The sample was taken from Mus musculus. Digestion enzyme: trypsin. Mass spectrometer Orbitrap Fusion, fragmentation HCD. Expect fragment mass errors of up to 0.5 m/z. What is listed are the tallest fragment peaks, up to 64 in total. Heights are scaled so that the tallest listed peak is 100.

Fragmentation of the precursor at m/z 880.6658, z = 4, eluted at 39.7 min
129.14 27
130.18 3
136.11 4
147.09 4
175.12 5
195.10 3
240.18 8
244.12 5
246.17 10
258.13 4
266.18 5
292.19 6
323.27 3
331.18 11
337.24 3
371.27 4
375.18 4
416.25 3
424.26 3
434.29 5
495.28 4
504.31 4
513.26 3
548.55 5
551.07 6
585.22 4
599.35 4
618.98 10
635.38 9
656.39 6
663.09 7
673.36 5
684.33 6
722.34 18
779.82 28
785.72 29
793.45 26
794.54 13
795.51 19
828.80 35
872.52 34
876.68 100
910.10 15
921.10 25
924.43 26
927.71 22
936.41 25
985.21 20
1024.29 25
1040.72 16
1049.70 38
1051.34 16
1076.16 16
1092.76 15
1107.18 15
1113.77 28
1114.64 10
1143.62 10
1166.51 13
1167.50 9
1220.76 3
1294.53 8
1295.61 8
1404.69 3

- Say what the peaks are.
  y1 +R = 175.12; y2 +A = 246.17; y3 +E = 375.18; y4 +E = 504.31; y5 +M = 635.38; y6 +S = 722.34; y7 +A = 793.45; y8 +M = 924.43; y10 +EL = 1166.51; y11 +Q = 1294.53; b5 = 656.39; b10++ = 663.09; b14++ = 921.10; b15++ +Q = 985.21; b16++ +E = 1049.70; b17++ +K = 1113.77; b18+++ +Q = 785.72; b19+++ +E = 828.80; b21+++ +LM = 910.10; y12-H2O = 1404.69; y21-H2O++ = 1295.61; b16-H2O++ or a8 = 1040.72; y7 iso1 = 794.54; y10 iso1 = 1167.50

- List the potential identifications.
  * QLREEQQRQQQQMEQEKQELMASMEEAR, probability 0.99

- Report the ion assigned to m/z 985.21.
  mz=985.21; ion=b15++; description=the first 15 residues (QLREEQQRQQQQMEQ), charge 2+

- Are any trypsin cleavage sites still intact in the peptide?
  3: after R3, R8 and K17.

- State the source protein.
  Plectin (Plec, Q9QXS1), residues 2674 to 2701.